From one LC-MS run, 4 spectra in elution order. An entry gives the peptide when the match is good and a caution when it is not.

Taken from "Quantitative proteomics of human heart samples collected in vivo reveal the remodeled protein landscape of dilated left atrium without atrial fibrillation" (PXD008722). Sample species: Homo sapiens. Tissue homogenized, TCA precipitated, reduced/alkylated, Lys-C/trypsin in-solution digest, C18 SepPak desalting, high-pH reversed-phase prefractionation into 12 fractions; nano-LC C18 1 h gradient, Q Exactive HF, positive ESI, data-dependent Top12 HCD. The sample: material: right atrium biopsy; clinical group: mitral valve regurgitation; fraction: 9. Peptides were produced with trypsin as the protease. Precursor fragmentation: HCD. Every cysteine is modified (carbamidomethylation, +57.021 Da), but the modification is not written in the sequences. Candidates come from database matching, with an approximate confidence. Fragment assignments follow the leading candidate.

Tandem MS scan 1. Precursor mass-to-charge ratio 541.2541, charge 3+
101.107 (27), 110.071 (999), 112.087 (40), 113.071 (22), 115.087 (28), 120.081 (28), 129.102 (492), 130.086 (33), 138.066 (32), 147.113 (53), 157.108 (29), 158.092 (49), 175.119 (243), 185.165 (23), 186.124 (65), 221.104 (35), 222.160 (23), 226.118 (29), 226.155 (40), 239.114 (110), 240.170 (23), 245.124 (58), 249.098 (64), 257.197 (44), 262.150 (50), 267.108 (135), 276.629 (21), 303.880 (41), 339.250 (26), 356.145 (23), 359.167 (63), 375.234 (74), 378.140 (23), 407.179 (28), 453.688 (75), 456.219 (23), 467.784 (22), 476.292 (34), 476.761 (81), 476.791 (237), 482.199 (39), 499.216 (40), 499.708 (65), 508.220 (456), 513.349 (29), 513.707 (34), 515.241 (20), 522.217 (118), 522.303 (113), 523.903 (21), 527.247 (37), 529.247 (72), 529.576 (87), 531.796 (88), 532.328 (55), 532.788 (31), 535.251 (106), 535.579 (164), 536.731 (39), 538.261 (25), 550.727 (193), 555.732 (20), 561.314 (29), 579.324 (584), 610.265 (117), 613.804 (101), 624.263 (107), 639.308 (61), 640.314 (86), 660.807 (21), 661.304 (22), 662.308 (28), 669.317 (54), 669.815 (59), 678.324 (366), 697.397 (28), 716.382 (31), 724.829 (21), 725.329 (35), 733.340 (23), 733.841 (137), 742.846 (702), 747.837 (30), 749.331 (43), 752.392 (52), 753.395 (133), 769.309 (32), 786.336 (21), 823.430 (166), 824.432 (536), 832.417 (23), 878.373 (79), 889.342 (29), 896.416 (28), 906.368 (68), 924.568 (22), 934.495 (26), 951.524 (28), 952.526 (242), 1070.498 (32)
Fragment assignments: 175.119 [y1 +R], 262.150 [y2 +S], 375.234 [y3 +I], 522.303 [y4 +F], 579.324 [y5 +G], 716.382 [y6 +H], 1070.498 [y9 +QD(-h2o)E], 613.804 [y10(2+) +R], 678.324 [y11(2+) +E], 742.846 [y12(2+) +E], 267.108 [b2 +HE], 276.629 [b4(2+) +ER], 906.368 [b7 +QD(-h2o)E], 453.688 [b7(2+)], 522.217 [b8(2+) +H], 550.727 [b9(2+) +G], 624.263 [b10(2+) +F], 157.108 [y1-H2O], 158.092 [y1-NH3], 245.124 [y2-NH3], 561.314 [y5-H2O], 669.317 [y11-H2O(2+)], 669.815 [y11-NH3(2+)], 733.841 [y12-H2O(2+)], 249.098 [b2-H2O], 378.140 [b3-H2O], 889.342 [b7-NH3], 513.707 [b8-NH3(2+)], 239.114 [a2], 878.373 [a7], 535.251 [parent-H2O(3+)], 535.579 [parent-NH3(3+)], 110.071 [imm. H], 112.087 [imm. R-NH3], 120.081 [imm. F]
Candidate sequences: {"HEERQD(-h2o)EHGFISR": "80%", "HEERQDE(-h2o)HGFISR": "10%"}
Localization is not certain.
Protein match: Alpha-crystallin B chain (CRYAB, P02511)

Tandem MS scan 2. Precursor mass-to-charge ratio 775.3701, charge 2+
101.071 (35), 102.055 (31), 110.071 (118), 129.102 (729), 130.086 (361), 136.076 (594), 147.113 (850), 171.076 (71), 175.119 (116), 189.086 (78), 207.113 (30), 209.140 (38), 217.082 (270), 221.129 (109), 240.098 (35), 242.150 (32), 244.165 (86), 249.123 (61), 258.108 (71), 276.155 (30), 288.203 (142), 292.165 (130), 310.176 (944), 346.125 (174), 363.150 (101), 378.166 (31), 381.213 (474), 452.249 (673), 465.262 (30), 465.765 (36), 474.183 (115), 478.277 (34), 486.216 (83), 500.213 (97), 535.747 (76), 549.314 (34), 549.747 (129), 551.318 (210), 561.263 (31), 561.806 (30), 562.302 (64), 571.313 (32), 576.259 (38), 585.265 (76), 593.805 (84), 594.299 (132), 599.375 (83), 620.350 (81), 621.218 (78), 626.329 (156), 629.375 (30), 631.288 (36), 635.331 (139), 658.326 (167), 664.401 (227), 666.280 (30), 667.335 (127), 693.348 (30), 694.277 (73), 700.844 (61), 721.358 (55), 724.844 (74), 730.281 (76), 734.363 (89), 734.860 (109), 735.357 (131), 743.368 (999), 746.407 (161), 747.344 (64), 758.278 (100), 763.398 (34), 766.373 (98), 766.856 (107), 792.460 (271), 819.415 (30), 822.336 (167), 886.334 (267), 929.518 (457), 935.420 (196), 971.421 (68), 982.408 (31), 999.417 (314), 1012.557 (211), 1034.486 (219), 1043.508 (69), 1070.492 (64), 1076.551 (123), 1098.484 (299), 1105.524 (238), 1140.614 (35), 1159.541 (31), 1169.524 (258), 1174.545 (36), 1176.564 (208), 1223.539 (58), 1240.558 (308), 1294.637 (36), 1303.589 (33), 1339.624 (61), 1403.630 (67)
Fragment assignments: 147.113 [y1 +K], 310.176 [y2 +Y], 381.213 [y3 +A], 452.249 [y4 +A], 551.318 [y5 +V], 664.401 [y6 +L], 792.460 [y7 +Q], 929.518 [y8 +H], 465.262 [y8(2+)], 1076.551 [y9 +M(ox)], 667.335 [y11(2+) +EQ], 724.844 [y12(2+) +N(deam)], 217.082 [b2 +TN(deam)], 346.125 [b3 +E], 474.183 [b4 +Q], 621.218 [b5 +M(ox)], 758.278 [b6 +H], 886.334 [b7 +Q], 999.417 [b8 +L], 500.213 [b8(2+)], 1098.484 [b9 +V], 549.747 [b9(2+)], 1169.524 [b10 +A], 585.265 [b10(2+)], 1240.558 [b11 +A], 1403.630 [b12 +Y], 129.102 [y1-H2O], 130.086 [y1-NH3], 292.165 [y2-H2O], 1012.557 [y9-CH4SO], 1140.614 [y10-CH4SO], 594.299 [y10-NH3(2+)], 635.331 [y11-CH4SO(2+)], 658.326 [y11-H2O(2+)], 694.277 [b6-CH4SO], 822.336 [b7-CH4SO], 935.420 [b8-CH4SO], 1034.486 [b9-CH4SO], 1105.524 [b10-CH4SO], 576.259 [b10-H2O(2+)], 1176.564 [b11-CH4SO], 1223.539 [b11-NH3], 1339.624 [b12-CH4SO], 189.086 [a2], 730.281 [a6], 971.421 [a8], 1070.492 [a9], 743.368 [parent-CH4SO(2+)], 766.856 [parent-NH3(2+)], 240.098 [internal-EQ-H2O], 242.150 [internal-QL], 258.108 [internal-EQ], 478.277 [internal-HQLV], 101.071 [imm. Q], 102.055 [imm. E], 110.071 [imm. H], 136.076 [imm. Y]
Candidate sequences: {"TN(deam)EQM(ox)HQLVAAYK": "99%"}
Bond coverage: 12 of 12
Protein match: Annexin A6 (ANXA6, P08133)
Order not fixed by the main ion series: none

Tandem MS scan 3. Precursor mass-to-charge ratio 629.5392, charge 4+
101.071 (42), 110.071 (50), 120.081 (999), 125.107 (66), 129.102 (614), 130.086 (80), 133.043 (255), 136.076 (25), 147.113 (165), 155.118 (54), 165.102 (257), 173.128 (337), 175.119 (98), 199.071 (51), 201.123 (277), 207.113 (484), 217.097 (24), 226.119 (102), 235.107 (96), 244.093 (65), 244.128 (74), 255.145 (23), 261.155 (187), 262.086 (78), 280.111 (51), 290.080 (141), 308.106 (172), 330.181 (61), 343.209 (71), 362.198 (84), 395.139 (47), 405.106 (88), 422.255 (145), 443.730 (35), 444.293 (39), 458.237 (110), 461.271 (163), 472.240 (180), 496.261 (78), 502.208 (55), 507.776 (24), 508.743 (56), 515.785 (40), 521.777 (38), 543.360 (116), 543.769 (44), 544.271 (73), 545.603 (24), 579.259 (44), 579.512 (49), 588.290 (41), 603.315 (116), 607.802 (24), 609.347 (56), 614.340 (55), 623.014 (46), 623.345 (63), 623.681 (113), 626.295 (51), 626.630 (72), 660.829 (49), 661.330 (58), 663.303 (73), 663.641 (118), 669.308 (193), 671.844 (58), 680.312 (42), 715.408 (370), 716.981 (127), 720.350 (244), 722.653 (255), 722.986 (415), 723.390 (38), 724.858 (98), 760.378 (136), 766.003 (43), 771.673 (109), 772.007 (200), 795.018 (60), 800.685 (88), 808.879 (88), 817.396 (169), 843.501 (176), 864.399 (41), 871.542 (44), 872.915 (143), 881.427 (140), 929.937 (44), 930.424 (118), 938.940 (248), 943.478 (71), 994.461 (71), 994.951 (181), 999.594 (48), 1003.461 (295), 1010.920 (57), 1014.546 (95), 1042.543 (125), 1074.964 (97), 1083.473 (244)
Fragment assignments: 147.113 [y1 +K], 261.155 [y2 +N], 461.271 [y4 +SL], 720.350 [y7 +GSD], 603.315 [y11(2+)], 660.829 [y12(2+) +D], 724.858 [y13(2+) +Q], 760.378 [y14(2+) +A], 817.396 [y15(2+) +N], 881.427 [y16(2+) +Q], 938.940 [y17(2+) +D], 626.295 [y17(3+)], 1003.461 [y18(2+) +E], 669.308 [y18(3+)], 1083.473 [y19(2+) +C], 722.653 [y19(3+)], 771.673 [y20(3+) +F], 800.685 [y21(3+) +S], 201.123 [b2 +LS], 129.102 [y1-H2O], 130.086 [y1-NH3], 244.128 [y2-NH3], 808.879 [y15-NH3(2+)], 872.915 [y16-NH3(2+)], 929.937 [y17-H2O(2+)], 930.424 [y17-NH3(2+)], 994.461 [y18-H2O(2+)], 994.951 [y18-NH3(2+)], 1074.964 [y19-NH3(2+)], 330.181 [b3-H2O], 173.128 [a2], 207.113 [internal-SF-CO], 217.097 [internal-SF-H2O], 235.107 [internal-SF], 244.093 [internal-DQ], 262.086 [internal-CE-CO], 280.111 [internal-FC-CO], 290.080 [internal-CE], 308.106 [internal-FC], 395.139 [internal-SFC], 405.106 [internal-CED], 101.071 [imm. Q], 120.081 [imm. F], 133.043 [imm. C(cam)], 626.630 [y17(3+) M+1], 661.330 [y12(2+) M+1], 722.986 [y19(3+) M+1], 772.007 [y20(3+) M+1]
Candidate sequences: {"LSFCEDQNAQDRNSKGSDSLNK with an M+2 precursor": "99%"}
Bond coverage: 15 of 21
Protein match: Isoform 4 of Microtubule-associated protein 4 (MAP4, P27816-4)
Order not fixed by the main ion series: R12-K15, G16-D18, S19-L20

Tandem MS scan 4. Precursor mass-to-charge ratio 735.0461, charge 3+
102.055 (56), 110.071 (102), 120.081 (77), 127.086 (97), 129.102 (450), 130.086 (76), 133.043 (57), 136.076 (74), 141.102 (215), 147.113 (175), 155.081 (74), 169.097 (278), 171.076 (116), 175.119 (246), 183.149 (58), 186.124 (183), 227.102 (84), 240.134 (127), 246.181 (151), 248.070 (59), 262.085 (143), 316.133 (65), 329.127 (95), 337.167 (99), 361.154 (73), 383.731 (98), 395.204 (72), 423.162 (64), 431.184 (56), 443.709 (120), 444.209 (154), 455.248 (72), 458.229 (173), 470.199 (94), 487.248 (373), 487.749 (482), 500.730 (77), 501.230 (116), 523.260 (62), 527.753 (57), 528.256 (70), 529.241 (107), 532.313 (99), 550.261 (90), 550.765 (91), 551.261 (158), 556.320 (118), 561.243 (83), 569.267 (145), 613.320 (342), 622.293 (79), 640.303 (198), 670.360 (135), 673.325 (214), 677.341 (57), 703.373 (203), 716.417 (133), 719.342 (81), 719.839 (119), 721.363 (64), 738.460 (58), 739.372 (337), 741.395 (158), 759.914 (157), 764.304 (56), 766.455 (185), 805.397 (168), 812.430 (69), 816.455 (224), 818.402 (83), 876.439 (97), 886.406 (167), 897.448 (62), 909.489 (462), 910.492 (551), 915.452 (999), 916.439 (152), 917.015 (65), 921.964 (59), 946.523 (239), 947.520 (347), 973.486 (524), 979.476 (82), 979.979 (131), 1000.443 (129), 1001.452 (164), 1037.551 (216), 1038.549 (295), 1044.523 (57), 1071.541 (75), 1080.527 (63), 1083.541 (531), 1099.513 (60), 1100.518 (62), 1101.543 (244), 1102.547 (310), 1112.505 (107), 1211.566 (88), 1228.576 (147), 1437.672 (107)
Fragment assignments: 147.113 [y1 +K], 246.181 [y2 +V], 1112.505 [y9], 1211.566 [y10 +V], 1437.672 [y12 +PE], 719.342 [y12(2+)], 556.320 [b5], 766.455 [b7 +PL], 383.731 [b7(2+)], 921.964 [b16(2+)], 979.476 [b17(2+) +D], 129.102 [y1-H2O], 130.086 [y1-NH3], 738.460 [a7], 102.055 [imm. E], 136.076 [imm. Y], 719.839 [y12(2+) M+1], 979.979 [b17(2+) M+1]
Candidate sequences: {"RSPSKPLPEVTDEYKN(deam)DVK": "75%"}